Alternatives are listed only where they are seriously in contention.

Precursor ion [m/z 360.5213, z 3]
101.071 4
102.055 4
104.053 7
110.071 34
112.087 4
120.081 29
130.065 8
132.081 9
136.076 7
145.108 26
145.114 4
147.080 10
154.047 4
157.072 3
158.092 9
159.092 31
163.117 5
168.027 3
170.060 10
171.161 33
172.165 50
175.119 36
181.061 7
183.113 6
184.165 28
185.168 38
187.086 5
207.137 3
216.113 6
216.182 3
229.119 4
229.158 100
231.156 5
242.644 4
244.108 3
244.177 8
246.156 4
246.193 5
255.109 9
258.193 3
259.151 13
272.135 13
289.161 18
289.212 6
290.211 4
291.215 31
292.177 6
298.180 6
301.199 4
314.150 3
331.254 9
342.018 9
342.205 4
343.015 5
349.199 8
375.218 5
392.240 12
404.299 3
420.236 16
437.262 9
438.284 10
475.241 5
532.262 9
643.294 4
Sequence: (+144.10)-FGAQGWNR (confident)
Modified residues: an iTRAQ 4-plex tag on the N-terminus
Calculated mass: 1078.5430 Da
Mass error: -0.9 ppm
Matched intensity: 29%
Bond coverage: 7 of 7
Protein match: Dynein axonemal heavy chain 17 (Dnah17, Q69Z23)
Taxon: Mus musculus
Measured neutral mass: 1078.542 Da
Order not shown by the fragments: none
Fragment assignments:
* 175.119 = y(1)
* 289.161 = y(2)
* 475.241 = y(3)
* 532.262 = y(4)
* 292.177 = b(1)
* 349.199 = b(2)
* 420.236 = b(3)
* 158.092 = y(1)-NH3
* 272.135 = y(2)-NH3
* 643.294 = y(5)-NH3
* 392.240 = a(3)
* 101.071 = immonium Q
* 112.087 = immonium R-NH3
* 120.081 = immonium F
* 159.092 = immonium W
* 145.108 = tag ion

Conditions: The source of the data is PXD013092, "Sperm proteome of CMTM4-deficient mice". Taxon: Mus musculus. Recorded for this sample: material: sperm; itraq mix: Cmtm4 knockout and wild type. Digested with trypsin. The peptides were measured on Q Exactive.